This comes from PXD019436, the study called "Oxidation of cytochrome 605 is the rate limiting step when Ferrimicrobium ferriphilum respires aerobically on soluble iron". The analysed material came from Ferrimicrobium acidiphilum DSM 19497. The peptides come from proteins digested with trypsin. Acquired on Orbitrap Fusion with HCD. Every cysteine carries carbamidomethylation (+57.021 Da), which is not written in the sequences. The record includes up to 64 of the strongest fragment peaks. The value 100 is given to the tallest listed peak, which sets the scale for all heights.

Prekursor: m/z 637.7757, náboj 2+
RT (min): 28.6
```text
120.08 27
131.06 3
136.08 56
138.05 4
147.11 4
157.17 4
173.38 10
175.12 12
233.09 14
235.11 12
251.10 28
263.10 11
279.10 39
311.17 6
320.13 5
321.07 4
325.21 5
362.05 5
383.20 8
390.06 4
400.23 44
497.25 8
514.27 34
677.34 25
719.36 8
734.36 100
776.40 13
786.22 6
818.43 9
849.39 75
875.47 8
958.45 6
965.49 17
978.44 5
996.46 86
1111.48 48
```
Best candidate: YDFDGYNPQR
Estimated probability: 99%
Calculated mass: 1273.5364 Da
Protein match: N,N-dimethylformamidase beta subunit-like C-terminal domain-containing protein (FEAC_25180, A0A0D8FRJ6)
Protein positions: 436-445
Taxon: Ferrimicrobium acidiphilum
Precursor neutral mass: 1273.537 Da
Stretches of unproven order: P8-Q9
What each peak is:
```text
120.08 27 imm F
131.06 3 ?
136.08 56 imm Y
138.05 4 ?
147.11 4 ?
157.17 4 ?
173.38 10 ?
175.12 12 y1
233.09 14 ?
235.11 12 int. DF-28
251.10 28 a2
263.10 11 int. DF
279.10 39 b2
311.17 6 ?
320.13 5 ?
321.07 4 ?
325.21 5 ?
362.05 5 ?
383.20 8 y3-17
390.06 4 ?
400.23 44 y3
497.25 8 y4-17
514.27 34 y4
677.34 25 y5
719.36 8 ?
734.36 100 y6
776.40 13 ?
786.22 6 ?
818.43 9 ?
849.39 75 y7
875.47 8 ?
958.45 6 ?
965.49 17 ?
978.44 5 y8-18
996.46 86 y8
1111.48 48 y9
```